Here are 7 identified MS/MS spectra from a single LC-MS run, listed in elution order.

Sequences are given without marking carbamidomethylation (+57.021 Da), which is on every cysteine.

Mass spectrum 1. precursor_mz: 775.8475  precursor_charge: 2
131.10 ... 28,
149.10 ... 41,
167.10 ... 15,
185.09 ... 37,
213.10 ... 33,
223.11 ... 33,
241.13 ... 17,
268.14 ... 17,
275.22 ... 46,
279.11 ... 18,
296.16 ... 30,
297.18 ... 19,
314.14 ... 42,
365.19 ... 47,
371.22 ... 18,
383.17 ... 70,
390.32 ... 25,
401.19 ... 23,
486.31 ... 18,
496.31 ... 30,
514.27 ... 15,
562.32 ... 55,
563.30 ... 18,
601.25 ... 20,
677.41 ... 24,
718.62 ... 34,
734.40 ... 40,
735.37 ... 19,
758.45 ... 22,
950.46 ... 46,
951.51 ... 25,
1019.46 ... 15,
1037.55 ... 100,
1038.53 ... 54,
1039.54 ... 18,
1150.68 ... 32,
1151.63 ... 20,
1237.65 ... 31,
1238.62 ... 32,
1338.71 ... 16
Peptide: DPTSLSSEGN(+0.98)GDDKK
ID confidence: 95%
Elemental formula: C61H99N17O30
Theoretical neutral mass: 1549.6744 Da
Precursor mass error: +3.9 ppm
From protein: Uncharacterized protein (Tb06.28P18.1040, Q585M2)
Location: 353-367
Peak annotations: 275.22: y(2), 390.32: y(3), 562.32: y(5), 677.41: y(6), 734.40: y(7), 950.46: y(9), 1037.55: y(10), 1150.68: y(11), 1237.65: y(12), 1338.71: y(13), 718.62: y(14)^2+, 213.10: b(2), 314.14: b(3), 401.19: b(4), 514.27: b(5), 601.25: b(6), 1019.46: y(10)-H2O, 296.16: b(3)-H2O, 383.17: b(4)-H2O, 496.31: b(5)-H2O, 185.09: a(2), 486.31: a(5), 563.30: y(5) 13C, 735.37: y(7) 13C, 951.51: y(9) 13C, 1038.53: y(10) 13C, 1151.63: y(11) 13C

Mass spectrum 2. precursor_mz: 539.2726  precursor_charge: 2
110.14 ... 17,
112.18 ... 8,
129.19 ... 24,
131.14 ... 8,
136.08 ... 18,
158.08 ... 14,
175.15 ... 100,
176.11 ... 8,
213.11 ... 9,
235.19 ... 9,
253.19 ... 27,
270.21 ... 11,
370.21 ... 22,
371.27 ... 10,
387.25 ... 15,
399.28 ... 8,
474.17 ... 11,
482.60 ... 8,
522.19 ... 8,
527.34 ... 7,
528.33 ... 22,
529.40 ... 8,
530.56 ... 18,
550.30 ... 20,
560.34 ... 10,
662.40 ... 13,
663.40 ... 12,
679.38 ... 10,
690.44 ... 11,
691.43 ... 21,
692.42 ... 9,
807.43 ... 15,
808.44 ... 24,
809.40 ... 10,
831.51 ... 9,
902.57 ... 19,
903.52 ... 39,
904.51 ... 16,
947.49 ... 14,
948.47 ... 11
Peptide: LREQ(+0.98)YPDR
ID confidence: 99%
Elemental formula: C46H72N14O16
Theoretical neutral mass: 1076.5251 Da
Precursor mass error: +5.2 ppm
From protein: Tubulin beta chain (TB927.1.2330, Q4GYY6)
Location: 155-162
Peak annotations: 175.15: y(1), 387.25: y(3), 550.30: y(4), 679.38: y(5), 808.44: y(6), 482.60: y(7)^2+, 270.21: b(2), 399.28: b(3), 528.33: b(4), 691.43: b(5), 903.52: b(7), 158.08: y(1)-NH3, 370.21: y(3)-NH3, 947.49: y(7)-NH3, 253.19: b(2)-NH3, 530.56: precursor-H2O^2+, 136.08: immonium Y, 529.40: b(4) 13C, 692.42: b(5) 13C, 809.40: y(6) 13C, 904.51: b(7) 13C, 948.47: y(7)-NH3 13C

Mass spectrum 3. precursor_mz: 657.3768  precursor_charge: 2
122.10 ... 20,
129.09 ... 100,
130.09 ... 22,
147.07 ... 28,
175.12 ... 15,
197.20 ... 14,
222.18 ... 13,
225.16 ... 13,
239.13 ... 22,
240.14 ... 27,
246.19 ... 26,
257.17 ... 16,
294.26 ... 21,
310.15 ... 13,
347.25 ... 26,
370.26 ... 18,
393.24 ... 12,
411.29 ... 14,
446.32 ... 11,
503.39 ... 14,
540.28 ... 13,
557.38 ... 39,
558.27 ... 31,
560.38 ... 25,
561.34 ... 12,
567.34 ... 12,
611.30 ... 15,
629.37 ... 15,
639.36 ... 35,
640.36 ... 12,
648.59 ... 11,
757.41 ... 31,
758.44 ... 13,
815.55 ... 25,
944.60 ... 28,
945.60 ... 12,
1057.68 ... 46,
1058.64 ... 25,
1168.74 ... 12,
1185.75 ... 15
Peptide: KQLEGSNPLTVK
ID confidence: 99%
Elemental formula: C57H100N16O19
Theoretical neutral mass: 1312.7351 Da
Precursor mass error: +3.0 ppm
From protein: Reiske iron-sulfur protein, mitochondrial (Tb09.211.4700, Q38D40)
Location: 23-34
Peptide ends: one end was not made by the enzyme
Peak annotations: 147.07: y(1), 246.19: y(2), 347.25: y(3), 557.38: y(5), 758.44: y(7), 815.55: y(8), 944.60: y(9), 1057.68: y(10), 1185.75: y(11), 257.17: b(2), 370.26: b(3), 757.41: b(7), 129.09: y(1)-H2O, 540.28: y(5)-NH3, 1168.74: y(11)-NH3, 239.13: b(2)-H2O, 240.14: b(2)-NH3, 648.59: precursor-H2O^2+, 945.60: y(9) 13C, 1058.64: y(10) 13C

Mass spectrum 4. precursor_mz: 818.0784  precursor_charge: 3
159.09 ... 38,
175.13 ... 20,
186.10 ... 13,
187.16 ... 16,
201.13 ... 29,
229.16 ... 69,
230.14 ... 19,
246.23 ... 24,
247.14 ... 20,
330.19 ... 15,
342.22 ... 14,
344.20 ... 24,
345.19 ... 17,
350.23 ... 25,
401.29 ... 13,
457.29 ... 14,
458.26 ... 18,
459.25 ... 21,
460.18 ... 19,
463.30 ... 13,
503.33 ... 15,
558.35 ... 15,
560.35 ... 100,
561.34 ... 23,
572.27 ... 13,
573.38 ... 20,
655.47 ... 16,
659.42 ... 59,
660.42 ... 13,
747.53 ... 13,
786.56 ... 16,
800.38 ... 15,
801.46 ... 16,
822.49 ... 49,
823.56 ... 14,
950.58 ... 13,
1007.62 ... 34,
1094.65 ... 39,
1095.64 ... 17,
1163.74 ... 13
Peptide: LVHLLQEQSENDEDDKAQAIR at M+1
ID confidence: 85%
Elemental formula: C102H167N31O39
Theoretical neutral mass: 2450.2037 Da
From protein: Methyltransferase (Tb11.02.5100, Q384U7)
Location: 478-498
Peak annotations: 175.13: y(1), 558.35: y(5), 801.46: y(7), 401.29: y(7)^2+, 350.23: b(3), 463.30: b(4), 342.22: y(3)-NH3

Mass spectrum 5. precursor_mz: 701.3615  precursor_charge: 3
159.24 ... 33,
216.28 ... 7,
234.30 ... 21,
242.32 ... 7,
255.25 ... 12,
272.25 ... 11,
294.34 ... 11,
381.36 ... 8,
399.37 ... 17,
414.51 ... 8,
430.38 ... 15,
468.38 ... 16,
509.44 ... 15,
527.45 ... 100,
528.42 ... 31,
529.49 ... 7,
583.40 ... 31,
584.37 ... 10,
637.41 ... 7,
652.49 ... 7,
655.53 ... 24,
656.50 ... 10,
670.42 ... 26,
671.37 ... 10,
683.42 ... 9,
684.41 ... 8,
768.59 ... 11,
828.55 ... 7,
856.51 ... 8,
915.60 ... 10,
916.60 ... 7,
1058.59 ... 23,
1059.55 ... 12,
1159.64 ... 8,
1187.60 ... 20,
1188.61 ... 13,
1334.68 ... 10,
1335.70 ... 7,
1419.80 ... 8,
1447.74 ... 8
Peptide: DRPVN(+0.98)SWSDEFLKPPVSK
ID confidence: 98%
Elemental formula: C95H144N24O30
Theoretical neutral mass: 2101.0480 Da
Precursor mass error: +7.0 ppm
From protein: Reiske iron-sulfur protein, mitochondrial (Tb09.211.4700, Q38D40)
Location: 35-52
Peak annotations: 234.30: y(2), 430.38: y(4), 527.45: y(5), 655.53: y(6), 768.59: y(7), 915.60: y(8), 1159.64: y(10), 272.25: b(2), 468.38: b(4), 583.40: b(5), 670.42: b(6), 856.51: b(7), 1058.59: b(9), 1187.60: b(10), 1334.68: b(11), 1447.74: b(12), 216.28: y(2)-H2O, 509.44: y(5)-H2O, 637.41: y(6)-H2O, 255.25: b(2)-NH3, 652.49: b(6)-H2O, 1419.80: a(12), 159.24: immonium W, 528.42: y(5) 13C, 584.37: b(5) 13C, 656.50: y(6) 13C, 671.37: b(6) 13C, 1059.55: b(9) 13C, 1188.61: b(10) 13C, 1335.70: b(11) 13C

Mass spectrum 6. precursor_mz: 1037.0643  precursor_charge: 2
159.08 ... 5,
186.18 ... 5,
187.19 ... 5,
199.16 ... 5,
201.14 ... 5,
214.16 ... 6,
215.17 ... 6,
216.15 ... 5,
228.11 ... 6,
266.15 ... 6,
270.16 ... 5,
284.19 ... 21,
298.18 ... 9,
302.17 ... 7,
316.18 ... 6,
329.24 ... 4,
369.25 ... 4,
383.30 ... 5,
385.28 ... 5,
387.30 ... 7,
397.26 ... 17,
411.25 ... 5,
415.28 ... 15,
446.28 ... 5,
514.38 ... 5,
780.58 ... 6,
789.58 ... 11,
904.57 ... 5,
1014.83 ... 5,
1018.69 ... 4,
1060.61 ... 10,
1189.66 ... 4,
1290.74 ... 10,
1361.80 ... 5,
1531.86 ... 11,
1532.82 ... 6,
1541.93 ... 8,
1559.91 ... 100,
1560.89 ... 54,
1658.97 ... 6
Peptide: VTTLVPTATEGVDTLEASLR
ID confidence: 99%
Elemental formula: C89H153N23O33
Theoretical neutral mass: 2072.1001 Da
Precursor mass error: +6.7 ppm
From protein: Uncharacterized protein (Tb03.26J7.740, Q580J9)
Location: 17-36
Peptide ends: one end was not made by the enzyme
Peak annotations: 446.28: y(4), 789.58: y(7), 904.57: y(8), 1060.61: y(10), 1189.66: y(11), 1290.74: y(12), 1361.80: y(13), 1559.91: y(15), 780.58: y(15)^2+, 1658.97: y(16), 201.14: b(2), 302.17: b(3), 415.28: b(4), 514.38: b(5), 270.16: y(2)-H2O, 1541.93: y(15)-H2O, 284.19: b(3)-H2O, 397.26: b(4)-H2O, 387.30: a(4), 1560.89: y(15) 13C

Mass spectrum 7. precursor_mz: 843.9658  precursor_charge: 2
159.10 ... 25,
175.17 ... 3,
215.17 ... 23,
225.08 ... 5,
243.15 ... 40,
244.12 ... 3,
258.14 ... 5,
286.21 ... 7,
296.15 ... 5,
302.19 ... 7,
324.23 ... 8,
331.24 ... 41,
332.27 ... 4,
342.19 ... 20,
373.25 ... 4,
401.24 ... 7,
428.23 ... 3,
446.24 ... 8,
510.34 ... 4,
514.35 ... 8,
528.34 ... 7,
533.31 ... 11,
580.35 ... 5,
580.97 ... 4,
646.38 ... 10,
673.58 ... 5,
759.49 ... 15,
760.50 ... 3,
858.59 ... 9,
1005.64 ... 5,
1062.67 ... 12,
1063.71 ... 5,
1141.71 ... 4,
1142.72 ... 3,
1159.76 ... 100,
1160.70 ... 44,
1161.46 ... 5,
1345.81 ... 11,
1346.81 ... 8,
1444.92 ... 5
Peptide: EIVWPGFVLISN(+0.98)GVR
ID confidence: 95%
Elemental formula: C80H123N19O21
Theoretical neutral mass: 1685.9141 Da
Precursor mass error: +1.8 ppm
From protein: Large ribosomal subunit protein uL15/eL18 domain-containing protein (Tb05.6E7.1030, Q57U68)
Location: 210-224
Peak annotations: 175.17: y(1), 331.24: y(3), 446.24: y(4), 533.31: y(5), 646.38: y(6), 759.49: y(7), 858.59: y(8), 1005.64: y(9), 1062.67: y(10), 1159.76: y(11), 580.35: y(11)^2+, 1345.81: y(12), 673.58: y(12)^2+, 1444.92: y(13), 243.15: b(2), 342.19: b(3), 528.34: b(4), 428.23: y(4)-H2O, 1141.71: y(11)-H2O, 225.08: b(2)-H2O, 324.23: b(3)-H2O, 510.34: b(4)-H2O, 215.17: a(2), 159.10: immonium W, 760.50: y(7) 13C, 1063.71: y(10) 13C, 1160.70: y(11) 13C, 1346.81: y(12) 13C

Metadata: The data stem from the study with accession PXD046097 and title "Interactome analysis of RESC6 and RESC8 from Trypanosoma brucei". Derived from Trypanosoma brucei. Sample conditions: strain: procyclic form 29-13; material: mitochondrial extract; extract: streptavidin pulldown of biotinylated proteins; genotype: RESC6-TurboID, RESC14 RNAi. The digest was prepared with trypsin. The mass spectrometer used was Orbitrap Fusion Lumos, with HCD as the fragmentation method. The fragment scans are low resolution (about ±0.5 m/z).